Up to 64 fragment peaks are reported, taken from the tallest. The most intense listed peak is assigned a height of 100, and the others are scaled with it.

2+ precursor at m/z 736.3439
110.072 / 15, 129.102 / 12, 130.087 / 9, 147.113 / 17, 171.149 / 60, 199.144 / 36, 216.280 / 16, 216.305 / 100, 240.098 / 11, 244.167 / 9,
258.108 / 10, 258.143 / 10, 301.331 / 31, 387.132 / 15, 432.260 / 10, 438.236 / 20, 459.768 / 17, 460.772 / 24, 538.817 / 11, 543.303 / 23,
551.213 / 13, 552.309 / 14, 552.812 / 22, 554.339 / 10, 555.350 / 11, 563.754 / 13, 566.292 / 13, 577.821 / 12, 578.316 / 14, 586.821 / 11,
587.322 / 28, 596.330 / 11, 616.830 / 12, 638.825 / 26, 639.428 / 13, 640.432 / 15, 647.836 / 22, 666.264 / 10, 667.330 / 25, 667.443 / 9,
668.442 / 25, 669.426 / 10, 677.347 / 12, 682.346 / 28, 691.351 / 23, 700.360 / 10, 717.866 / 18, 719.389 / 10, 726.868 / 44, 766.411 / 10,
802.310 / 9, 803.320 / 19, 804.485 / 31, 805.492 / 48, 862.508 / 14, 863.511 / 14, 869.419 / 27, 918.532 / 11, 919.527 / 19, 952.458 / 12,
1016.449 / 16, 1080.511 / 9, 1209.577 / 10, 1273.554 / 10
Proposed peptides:
  VVEQM[+15.9949]CVTQYQK (prob. 90%)
Mods: oxidation on M5
Elemental formula: C62H102N16O21S2
Theoretical neutral mass: 1470.6847 Da
Precursor mass error: -7.8 ppm
Matched intensity: 23%
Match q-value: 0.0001
Stretches of unproven order: E3-Q4, V7-T8, Y10-Q11
Peak assignments:
110.072 / 15 <?>, 129.102 / 12 <y1-H2O>, 130.087 / 9 <y1-NH3>, 147.113 / 17 <y1>, 171.149 / 60 <a2>, 199.144 / 36 <b2>, 216.280 / 16 <?>, 216.305 / 100 <?>, 240.098 / 11 <?>, 244.167 / 9 <?>,
258.108 / 10 <?>, 258.143 / 10 <y2-NH3>, 301.331 / 31 <?>, 387.132 / 15 <?>, 432.260 / 10 <?>, 438.236 / 20 <y3>, 459.768 / 17 <?>, 460.772 / 24 <?>, 538.817 / 11 <?>, 543.303 / 23 <?>,
551.213 / 13 <?>, 552.309 / 14 <?>, 552.812 / 22 <?>, 554.339 / 10 <?>, 555.350 / 11 <?>, 563.754 / 13 <y9-H2O²⁺>, 566.292 / 13 <y4>, 577.821 / 12 <?>, 578.316 / 14 <?>, 586.821 / 11 <?>,
587.322 / 28 <?>, 596.330 / 11 <?>, 616.830 / 12 <?>, 638.825 / 26 <?>, 639.428 / 13 <?>, 640.432 / 15 <?>, 647.836 / 22 <?>, 666.264 / 10 <?>, 667.330 / 25 <?>, 667.443 / 9 <?>,
668.442 / 25 <?>, 669.426 / 10 <?>, 677.347 / 12 <?>, 682.346 / 28 <?>, 691.351 / 23 <?>, 700.360 / 10 <?>, 717.866 / 18 <?>, 719.389 / 10 <?>, 726.868 / 44 <?>, 766.411 / 10 <y6>,
802.310 / 9 <?>, 803.320 / 19 <?>, 804.485 / 31 <?>, 805.492 / 48 <?>, 862.508 / 14 <?>, 863.511 / 14 <?>, 869.419 / 27 <y7>, 918.532 / 11 <?>, 919.527 / 19 <?>, 952.458 / 12 <y8-CH4SO>,
1016.449 / 16 <y8>, 1080.511 / 9 <y9-CH4SO>, 1209.577 / 10 <?>, 1273.554 / 10 <y10>

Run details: The analysed material came from Mus musculus. Brain regions lysed in SDS; MED FASP digestion with LysC then trypsin without cysteine alkylation; LC-MS/MS on Q Exactive HF; MaxQuant analysis with total protein approach quantification. Experimental condition: strain: C57BL/10J; extract: SDS lysate, MED FASP LysC and trypsin digest. The digesting enzyme was trypsin. Measured on Q Exactive HF (HCD).